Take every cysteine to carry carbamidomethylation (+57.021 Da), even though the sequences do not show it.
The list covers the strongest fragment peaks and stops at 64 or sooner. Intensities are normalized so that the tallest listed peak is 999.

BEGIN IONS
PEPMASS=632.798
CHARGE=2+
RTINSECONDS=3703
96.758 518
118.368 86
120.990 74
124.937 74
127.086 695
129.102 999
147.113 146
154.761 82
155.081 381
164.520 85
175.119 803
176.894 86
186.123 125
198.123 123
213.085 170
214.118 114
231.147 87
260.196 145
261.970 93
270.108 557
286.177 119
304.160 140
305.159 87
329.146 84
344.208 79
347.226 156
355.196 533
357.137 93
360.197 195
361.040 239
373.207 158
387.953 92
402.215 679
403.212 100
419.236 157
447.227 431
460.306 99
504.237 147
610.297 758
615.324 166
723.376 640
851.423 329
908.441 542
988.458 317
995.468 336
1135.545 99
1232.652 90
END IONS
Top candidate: GPDSGQIYSGQR - confident, 99%
Mods: none; Elemental formula: C52H81N17O20; Calculated mass: 1263.5844 Da; Matched intensity: 49%; Bond coverage: 9 of 11; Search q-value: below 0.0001; Measured neutral mass: 1263.581 Da; Order taken from the database: G1-P2, G10-Q11
Peak annotations:
127.086	a_2
155.081	b_2
175.119	y_1
213.085	int(PD)
270.108	b_3
329.146	a_4
357.137	b_4
360.197	y_3
447.227	y_4
610.297	y_5
723.376	y_6
851.423	y_7
908.441	y_8
995.468	y_9

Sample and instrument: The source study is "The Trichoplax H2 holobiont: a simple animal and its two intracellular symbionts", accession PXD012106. The specimen is from Trichoplax sp. H2. Conditions of this sample: material: whole animals. The proteins underwent trypsin digestion. Data were collected with HCD fragmentation on Q Exactive.